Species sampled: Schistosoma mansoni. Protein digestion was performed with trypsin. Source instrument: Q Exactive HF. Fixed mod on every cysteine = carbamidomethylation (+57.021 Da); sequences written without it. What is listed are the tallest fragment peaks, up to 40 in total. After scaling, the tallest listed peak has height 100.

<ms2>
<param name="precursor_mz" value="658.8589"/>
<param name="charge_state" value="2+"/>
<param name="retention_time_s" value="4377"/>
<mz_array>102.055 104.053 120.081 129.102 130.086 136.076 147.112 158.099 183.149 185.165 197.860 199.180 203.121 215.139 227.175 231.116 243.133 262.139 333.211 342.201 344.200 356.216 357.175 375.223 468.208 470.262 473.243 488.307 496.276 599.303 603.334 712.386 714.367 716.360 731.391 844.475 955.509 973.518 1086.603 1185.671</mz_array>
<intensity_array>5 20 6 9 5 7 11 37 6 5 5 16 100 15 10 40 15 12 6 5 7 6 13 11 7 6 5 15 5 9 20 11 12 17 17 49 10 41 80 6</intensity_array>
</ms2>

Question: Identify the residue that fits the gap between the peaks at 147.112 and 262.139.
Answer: The difference is 115.027, which corresponds to aspartate (D), residue mass 115.027.

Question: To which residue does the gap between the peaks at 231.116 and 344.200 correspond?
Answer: The two peaks differ by 113.084; this matches leucine or isoleucine (L/I), residue mass 113.084.

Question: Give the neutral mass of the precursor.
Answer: Applying (m/z − 1.00728) × 2 yields 1315.703 Da.

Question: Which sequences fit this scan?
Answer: MVLELQDLLDK
P(correct): 0.99
Lower-ranked matches: -

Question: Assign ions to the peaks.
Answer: y1 147.112; y2 262.139; y3 375.223; y4 488.307; y5 603.334; y6 731.391; y7 844.475; y8 973.518; y9 1086.603; y10 1185.671; b2 231.116; b3 344.200; b4 473.243; y1-H2O 129.102; y1-NH3 130.086; y6-NH3 714.367; y8-H2O 955.509; a2 203.121; internal LL-CO 199.180; internal LE-CO 215.139; internal LL 227.175; internal LE 243.133; internal VLE 342.201; internal LEL 356.216; internal LQD 357.175; internal LQDL 470.262; Imm-E 102.055; Imm-M 104.053

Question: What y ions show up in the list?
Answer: y1, y2, y3, y4, y5, y6, y7, y8, y9 and y10.